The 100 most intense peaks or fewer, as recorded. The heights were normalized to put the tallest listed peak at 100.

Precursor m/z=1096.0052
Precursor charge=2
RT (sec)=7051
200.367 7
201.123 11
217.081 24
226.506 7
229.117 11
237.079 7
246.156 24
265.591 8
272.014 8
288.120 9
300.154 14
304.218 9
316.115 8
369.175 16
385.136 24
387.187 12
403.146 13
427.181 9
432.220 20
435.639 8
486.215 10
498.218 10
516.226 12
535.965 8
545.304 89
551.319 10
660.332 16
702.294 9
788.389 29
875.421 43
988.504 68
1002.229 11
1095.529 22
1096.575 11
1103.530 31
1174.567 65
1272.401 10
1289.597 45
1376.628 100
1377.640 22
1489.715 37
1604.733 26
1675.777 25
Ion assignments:
m/z 246.156: y2+ +AR
m/z 432.220: y4+ +GE
m/z 545.304: y5+ +L
m/z 660.332: y6+ +D
m/z 788.389: y8+ +GA
m/z 875.421: y9+ +S
m/z 988.504: y10+ +L
m/z 1103.530: y11+ +D
m/z 1174.567: y12+ +A
m/z 1289.597: y13+ +D
m/z 1376.628: y14+ +S
m/z 1489.715: y15+ +L
m/z 1604.733: y16+ +D
m/z 1675.777: y17+ +A
m/z 300.154: b3+ +ADL
m/z 387.187: b4+ +S
m/z 516.226: b5+ +E
m/z 702.294: b7+ +AD
m/z 369.175: b4-H2O+
m/z 498.218: b5-H2O+
m/z 201.123: int. LS
m/z 217.081: int. SE
m/z 229.117: int. DL
m/z 288.120: int. SEA
m/z 316.115: int. EAD
m/z 403.146: int. SEAD
m/z 1377.640: y14+ iso1
Proposed peptide: ADLSEADLSDADLSGADLGEAR, probability 0.99
Modifications: none
Chemical formula: C88H143N25O40
Calculated mass: 2189.9924 Da
Precursor mass error: +1.6 ppm
Share of listed intensity explained: 82%
Cleavages seen: 16 of 21
From protein: Pentapeptide repeat family protein (CT1045, Q8KDK2)
Protein's organism: Chlorobaculum tepidum
Measured neutral mass: 2189.996 Da
Stretches of unproven order: A1-L3, G15-A16, G19-E20, A21-R22

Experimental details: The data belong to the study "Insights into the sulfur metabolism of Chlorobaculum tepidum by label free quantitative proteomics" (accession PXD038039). The sample comes from Chlorobaculum tepidum TLS. Conditions of this sample: material: whole cell lysate; time: 20 hours post incubation. Peptides were produced with trypsin as the protease. Precursors were fragmented using HCD.